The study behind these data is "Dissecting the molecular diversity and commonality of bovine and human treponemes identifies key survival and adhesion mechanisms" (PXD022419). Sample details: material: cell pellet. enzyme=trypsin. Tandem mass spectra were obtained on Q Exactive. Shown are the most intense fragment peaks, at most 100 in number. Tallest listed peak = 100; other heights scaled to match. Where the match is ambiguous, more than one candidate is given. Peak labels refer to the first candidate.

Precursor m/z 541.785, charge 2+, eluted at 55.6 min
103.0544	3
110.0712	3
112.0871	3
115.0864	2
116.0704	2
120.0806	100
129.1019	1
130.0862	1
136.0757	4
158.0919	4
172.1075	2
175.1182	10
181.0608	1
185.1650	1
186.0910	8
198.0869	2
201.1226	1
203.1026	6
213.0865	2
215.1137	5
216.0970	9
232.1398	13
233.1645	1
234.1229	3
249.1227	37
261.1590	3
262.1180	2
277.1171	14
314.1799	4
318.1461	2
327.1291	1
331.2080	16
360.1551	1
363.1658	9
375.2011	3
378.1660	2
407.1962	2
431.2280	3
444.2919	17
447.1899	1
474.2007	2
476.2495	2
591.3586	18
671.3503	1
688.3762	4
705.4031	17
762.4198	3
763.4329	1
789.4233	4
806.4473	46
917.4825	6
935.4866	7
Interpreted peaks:
175.12 y1 +R
232.14 y2 +G
331.21 y3 +V
444.29 y4 +L
591.36 y5 +F
705.40 y6 +N
806.45 y7 +T
935.49 y8 +E
277.12 b2 +FE
378.17 b3 +T
158.09 y1-17
215.11 y2-17
314.18 y3-17
688.38 y6-17
789.42 y7-17
917.48 y8-18
360.16 b3-18
474.20 b4-18
249.12 a2
198.09 internal-TN-18
216.10 internal-TN
233.16 internal-FL-28
234.12 internal-NF-28
261.16 internal-FL
262.12 internal-NF
363.17 internal-TNF
375.20 internal-NFL
476.25 internal-TNFL
112.09 R-17 immonium
120.08 F immonium
Ranking:
1. FETNFLVGR - 99%
Formula: C50H75N13O14; Theoretical neutral mass: 1081.5556 Da; Matched intensity: 88%; Backbone bonds with an ion: 8 of 8